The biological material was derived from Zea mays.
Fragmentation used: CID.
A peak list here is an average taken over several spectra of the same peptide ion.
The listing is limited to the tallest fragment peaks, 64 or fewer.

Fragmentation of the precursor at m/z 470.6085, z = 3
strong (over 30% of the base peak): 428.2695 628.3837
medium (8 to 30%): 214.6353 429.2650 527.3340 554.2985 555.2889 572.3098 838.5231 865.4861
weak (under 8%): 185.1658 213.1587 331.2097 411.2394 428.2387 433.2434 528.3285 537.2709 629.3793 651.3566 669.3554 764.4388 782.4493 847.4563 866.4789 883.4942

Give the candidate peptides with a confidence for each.
- VLNTGSPITVPVGR, probability 99%

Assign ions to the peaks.
y4 = 428.2695, y6 = 628.3837, b9-18 = 865.4861, b6-18 = 554.2985, y5 = 527.3340, b6 = 572.3098, y4^2+ = 214.6353, b6-17 = 555.2889, y4 isotope = 429.2650, y8 = 838.5231, y6 isotope = 629.3793, y3 = 331.2097, b8 = 782.4493, a2 = 185.1658, b2 = 213.1587, b7 = 669.3554, b9-17 = 866.4789, b9 = 883.4942, b8-18 = 764.4388, b7-18 = 651.3566, y5 isotope = 528.3285